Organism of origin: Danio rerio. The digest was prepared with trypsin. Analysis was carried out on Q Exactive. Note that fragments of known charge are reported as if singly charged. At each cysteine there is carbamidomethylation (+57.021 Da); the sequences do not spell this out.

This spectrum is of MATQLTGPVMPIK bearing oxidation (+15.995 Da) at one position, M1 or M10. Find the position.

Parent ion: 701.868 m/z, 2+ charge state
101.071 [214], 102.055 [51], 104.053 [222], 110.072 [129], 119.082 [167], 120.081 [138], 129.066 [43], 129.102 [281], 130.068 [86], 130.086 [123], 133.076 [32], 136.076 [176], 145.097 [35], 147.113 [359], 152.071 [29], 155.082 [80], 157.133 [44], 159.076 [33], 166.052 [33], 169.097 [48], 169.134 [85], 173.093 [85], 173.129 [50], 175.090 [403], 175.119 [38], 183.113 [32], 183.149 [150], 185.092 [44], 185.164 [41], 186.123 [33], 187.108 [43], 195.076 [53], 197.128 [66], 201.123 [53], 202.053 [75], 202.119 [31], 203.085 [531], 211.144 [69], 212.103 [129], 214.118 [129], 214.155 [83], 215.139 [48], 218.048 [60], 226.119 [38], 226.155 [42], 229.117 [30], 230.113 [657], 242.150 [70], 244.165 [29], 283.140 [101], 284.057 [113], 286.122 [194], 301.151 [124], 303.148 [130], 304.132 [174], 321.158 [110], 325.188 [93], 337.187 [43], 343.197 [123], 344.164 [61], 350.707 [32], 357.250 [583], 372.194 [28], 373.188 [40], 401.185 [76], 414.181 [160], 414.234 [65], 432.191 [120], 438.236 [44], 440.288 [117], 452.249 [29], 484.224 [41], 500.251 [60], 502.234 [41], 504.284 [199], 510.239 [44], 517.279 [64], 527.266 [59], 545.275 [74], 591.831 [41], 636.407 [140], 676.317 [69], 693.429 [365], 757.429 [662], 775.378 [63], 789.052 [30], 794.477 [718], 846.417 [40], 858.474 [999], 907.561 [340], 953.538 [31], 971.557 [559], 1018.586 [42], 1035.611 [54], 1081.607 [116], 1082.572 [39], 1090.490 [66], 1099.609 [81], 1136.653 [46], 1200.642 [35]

On the basis of y7 at 757.429, y8 at 858.474 and y9 at 971.557, the site that fits is M10, not M1. It sits on M10: MATQLTGPVM(ox)PIK.

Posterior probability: 90%
Ion assignments: y8 at 858.474 | y8-CH4SO at 794.477 | y7 at 757.429 | int. TQ at 230.113 | y3 at 357.250 | y9 at 971.557 | b2 at 203.085 | a2 at 175.090 | y7-CH4SO at 693.429 | y1 at 147.113 | y9-CH4SO at 907.561 | y1-H2O at 129.102 | immonium M at 104.053 | immonium Q at 101.071 | y4 at 504.284 | b3-H2O at 286.122 | b3 at 304.132 | b4-H2O at 414.181 | int. PI-CO at 183.149 | y6-CH4SO at 636.407 | int. TQ-H2O at 212.103 | int. ATQ at 301.151 | y1-NH3 at 130.086 | int. TQL at 343.197 | b4 at 432.191 | y4-CH4SO at 440.288 | y10-H2O at 1081.607 | int. ATQ-H2O at 283.140 | int. TQL-H2O at 325.188 | int. AT at 173.093 | int. PV-CO at 169.134 | int. QL-CO at 214.155 | y10 at 1099.609 | int. GP at 155.082 | int. GPVM(ox) at 401.185 | b5 at 545.275 | int. QL at 242.150 | int. PI at 211.144 | int. PV at 197.128 | int. ATQL at 414.234 | a5 at 517.279 | int. PVM(ox) at 344.164 | b5-H2O at 527.266 | int. LT at 215.139 | y11-H2O 2+ at 591.831 | int. AT-CO at 145.097 | int. TG at 159.076 | y6 2+ at 350.707 | int. TQ-CO at 202.119